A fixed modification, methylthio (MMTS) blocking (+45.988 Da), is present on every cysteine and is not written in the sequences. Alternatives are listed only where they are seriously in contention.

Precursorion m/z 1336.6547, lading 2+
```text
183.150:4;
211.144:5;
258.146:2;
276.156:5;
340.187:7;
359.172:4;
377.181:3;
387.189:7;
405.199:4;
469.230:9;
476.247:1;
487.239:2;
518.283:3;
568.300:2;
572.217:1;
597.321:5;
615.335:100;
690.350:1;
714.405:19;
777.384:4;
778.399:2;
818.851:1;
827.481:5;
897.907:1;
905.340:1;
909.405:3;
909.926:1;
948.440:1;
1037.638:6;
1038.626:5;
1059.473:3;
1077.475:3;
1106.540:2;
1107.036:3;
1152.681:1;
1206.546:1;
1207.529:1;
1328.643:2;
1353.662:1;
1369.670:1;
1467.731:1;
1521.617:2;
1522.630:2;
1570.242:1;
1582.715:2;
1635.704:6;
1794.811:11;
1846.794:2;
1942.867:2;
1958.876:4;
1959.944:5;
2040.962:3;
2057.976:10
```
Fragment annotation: y2 = 276.156, y3 = 405.199, y4 = 518.283, y5 = 615.335, y6 = 714.405, y7 = 827.481, y9 = 1037.638, b3 = 377.181, b4 = 476.247, b8 = 948.440, b9 = 1077.475, b10 = 1206.546, b13 = 1521.617, b14 = 1635.704, b17 = 1958.876, b18 = 2057.976, y2-18 = 258.146, y3-18 = 387.189, y5-18 = 597.321, b3-18 = 359.172, b9-18 = 1059.473, b18-17 = 2040.962, internal PL-28 = 183.150, internal PL = 211.144, internal PLE = 340.187, internal PLEE = 469.230, b13 isotope = 1522.630
What it could be:
* FTQVDDNKEEEGENPLLVPLEEK (prob. 0.99)
Precursor mass error: +3.1 ppm
Matched intensity: 79%
Source protein: pre-rRNA 2'-O-ribose RNA methyltransferase FTSJ3 (Ftsj3, Q9DBE9)
Position in protein: 492-514
Protein's organism: Mus musculus

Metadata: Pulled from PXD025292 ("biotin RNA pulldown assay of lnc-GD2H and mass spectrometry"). The sample was sourced from Mus musculus. Sample conditions: strain: C2C12; material: myoblast cell protein extract; treatment: biotinylated lnc-GD2H RNA pulldown; extract: streptavidin RNA pulldown, excised gel band. Digestion of the proteins employed trypsin. The peptides were measured on Q Exactive.